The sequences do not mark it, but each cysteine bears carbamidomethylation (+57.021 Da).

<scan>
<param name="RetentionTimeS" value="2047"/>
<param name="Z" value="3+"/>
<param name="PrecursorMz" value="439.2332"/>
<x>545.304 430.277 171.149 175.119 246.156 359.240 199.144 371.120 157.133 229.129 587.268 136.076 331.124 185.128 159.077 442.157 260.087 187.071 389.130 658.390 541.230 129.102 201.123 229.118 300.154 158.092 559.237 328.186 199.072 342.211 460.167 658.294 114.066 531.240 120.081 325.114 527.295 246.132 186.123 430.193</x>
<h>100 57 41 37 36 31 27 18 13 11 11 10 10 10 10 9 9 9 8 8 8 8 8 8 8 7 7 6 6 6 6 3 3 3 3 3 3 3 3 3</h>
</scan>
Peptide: VVESGDALDAIAR
Confidence: firm, 99%
Modifications: none | Elemental formula: C55H94N16O21 | Matched intensity: 83% | Bonds covered: 9 of 12 | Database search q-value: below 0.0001 | Protein match: Cell division protein DipM (dipM, A0A0H3C9Q9) | Location: 124-136 | Observed mass: 1314.678 Da | Order not fixed by the main ion series: S4-D6
Peak identities: AL-CO internal at 157.133; y1-NH3 at 158.092; DA-CO internal at 159.077; a2 at 171.149; y1 at 175.119; AL internal at 185.128; DA internal at 187.071; b2 at 199.144; VE-CO internal at 201.123; VE internal at 229.118; y2-NH3 at 229.129; y2 at 246.156; SGD internal at 260.087; DAL internal at 300.154; b3 at 328.186; SGDA internal at 331.124; y3-NH3 at 342.211; y3 at 359.240; ESGD internal at 389.130; y4 at 430.277; y5-H2O at 527.295; y5 at 545.304; b6 at 587.268; y6 at 658.390

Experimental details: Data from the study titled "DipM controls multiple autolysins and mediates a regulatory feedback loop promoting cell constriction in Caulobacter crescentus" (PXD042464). The sample originates from Caulobacter vibrioides. Conditions of this sample: strain: NA1000 derivative; material: cells; extract: anti-FLAG co-immunoprecipitation after formaldehyde crosslinking. Digestion enzyme: trypsin. The measurements used Q Exactive Plus as the mass spectrometer and HCD for fragmentation.